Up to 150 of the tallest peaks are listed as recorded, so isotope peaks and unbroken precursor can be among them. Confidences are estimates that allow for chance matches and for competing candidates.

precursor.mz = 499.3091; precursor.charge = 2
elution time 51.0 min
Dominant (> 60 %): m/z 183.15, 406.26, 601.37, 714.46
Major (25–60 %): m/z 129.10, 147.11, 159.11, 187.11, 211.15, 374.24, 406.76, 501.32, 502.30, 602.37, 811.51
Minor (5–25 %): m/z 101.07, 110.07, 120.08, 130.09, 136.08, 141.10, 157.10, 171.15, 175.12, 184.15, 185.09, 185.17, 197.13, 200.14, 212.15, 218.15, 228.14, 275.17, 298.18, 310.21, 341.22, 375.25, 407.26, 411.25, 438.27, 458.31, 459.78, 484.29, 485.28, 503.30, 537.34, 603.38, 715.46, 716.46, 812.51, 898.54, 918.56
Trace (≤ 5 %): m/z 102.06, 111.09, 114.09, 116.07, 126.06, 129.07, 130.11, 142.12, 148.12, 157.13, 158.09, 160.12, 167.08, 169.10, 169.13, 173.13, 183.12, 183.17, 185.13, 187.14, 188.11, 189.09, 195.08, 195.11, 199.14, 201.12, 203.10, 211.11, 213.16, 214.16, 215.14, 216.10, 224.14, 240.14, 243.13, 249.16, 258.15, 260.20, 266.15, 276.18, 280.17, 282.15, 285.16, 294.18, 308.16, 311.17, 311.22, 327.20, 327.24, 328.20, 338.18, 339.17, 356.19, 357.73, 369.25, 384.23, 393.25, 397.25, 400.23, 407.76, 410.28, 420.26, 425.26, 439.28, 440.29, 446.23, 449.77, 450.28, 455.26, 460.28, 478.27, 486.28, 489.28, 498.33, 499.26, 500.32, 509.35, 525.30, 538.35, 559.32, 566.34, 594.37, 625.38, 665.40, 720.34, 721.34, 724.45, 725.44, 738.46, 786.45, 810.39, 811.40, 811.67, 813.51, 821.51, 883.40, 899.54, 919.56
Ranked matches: {"VSPLVQVGAK": "99%"}
Theoretical neutral mass: 996.5968 Da; Explained intensity: 78%; From protein: Mitochondrial outer membrane protein porin (POR1, P83781); Position in protein: 196-205; Taxon: Candida albicans; Residues the ladder does not order: none
Interpreted peaks: 147.11 = y1+; 218.15 = y2+; 275.17 = y3+; 374.24 = y4+; 502.30 = y5+; 601.37 = y6+; 714.46 = y7+; 357.73 = y7++; 811.51 = y8+; 406.26 = y8++; 898.54 = y9+; 449.77 = y9++; 187.11 = b2+; 397.25 = b4+; 129.10 = y1-H2O+; 130.09 = y1-NH3+; 200.14 = y2-H2O+; 201.12 = y2-NH3+; 258.15 = y3-NH3+; 485.28 = y5-NH3+; 169.10 = b2-H2O+; 266.15 = b3-H2O+; 159.11 = a2+; 369.25 = a4+; 129.07 = int GA; 157.10 = int VG; 167.08 = int SP-H2O; 183.15 = int PL-CO; 185.09 = int SP; 185.17 = int LV-CO; 211.15 = int PL; 213.16 = int LV; 228.14 = int VQ; 280.17 = int SPL-H2O; 285.16 = int QVG; 298.18 = int SPL; 310.21 = int PLV; 327.20 = int VQV; 341.22 = int LVQ; 356.19 = int QVGA; 384.23 = int VQVG; 438.27 = int PLVQ; 537.34 = int PLVQV; 594.37 = int PLVQVG; 101.07 = Imm-Q; 130.11 = y1-H2O+ M+1; 148.12 = y1+ M+1; 160.12 = a2+ M+1; 184.15 = int PL-CO M+1; 188.11 = b2+ M+1; 212.15 = int PL M+1; 276.18 = y3+ M+1; 311.22 = int PLV M+1; 375.25 = y4+ M+1; 406.76 = y8++ M+1; 407.26 = y8++ M+2; 407.76 = y8++ M+3; 439.28 = int PLVQ M+1; 440.29 = int PLVQ M+2; 450.28 = y9++ M+1; 486.28 = y5-NH3+ M+1; 503.30 = y5+ M+1; 538.35 = int PLVQV M+1; 602.37 = y6+ M+1; 603.38 = y6+ M+2; 715.46 = y7+ M+1; 716.46 = y7+ M+2; 812.51 = y8+ M+1; 813.51 = y8+ M+2; 899.54 = y9+ M+1

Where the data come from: The origin of the sample is Candida albicans. Experimental condition: material: isolated mitochondria; extract: FASP trypsin digest. Cleaved with trypsin. Instrument = LTQ Orbitrap Elite; fragmentation = HCD.